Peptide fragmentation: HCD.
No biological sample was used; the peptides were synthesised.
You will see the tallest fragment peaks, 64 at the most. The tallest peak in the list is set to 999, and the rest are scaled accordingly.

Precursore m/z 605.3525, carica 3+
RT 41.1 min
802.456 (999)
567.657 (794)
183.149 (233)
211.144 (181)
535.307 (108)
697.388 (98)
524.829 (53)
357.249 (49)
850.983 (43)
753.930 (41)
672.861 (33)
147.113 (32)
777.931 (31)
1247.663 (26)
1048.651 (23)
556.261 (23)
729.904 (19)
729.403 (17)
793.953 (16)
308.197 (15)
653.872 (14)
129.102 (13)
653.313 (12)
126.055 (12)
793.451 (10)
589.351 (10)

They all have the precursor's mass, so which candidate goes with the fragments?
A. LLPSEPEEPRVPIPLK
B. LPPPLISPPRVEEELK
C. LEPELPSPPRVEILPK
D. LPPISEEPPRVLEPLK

D. b and y ions that find a matching peak: 10 for A, 7 for B, 7 for C and 14 for D.

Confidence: near certain, 99%
Peak identities:
147.113: y1
357.249: y3
1048.651: y9
524.829: y9^2
589.351: y10^2
653.872: y11^2
697.388: y12^2
753.930: y13^2
802.456: y14^2
535.307: y14^3
850.983: y15^2
567.657: y15^3
211.144: b2
308.197: b3
729.403: b13^2
777.931: b14^2
129.102: y1-H2O
793.451: y14-H2O^2
183.149: a2
556.261: int(PISEE)
653.313: int(PPISEE)
729.904: b13^2 iso1
793.953: y14-H2O^2 iso1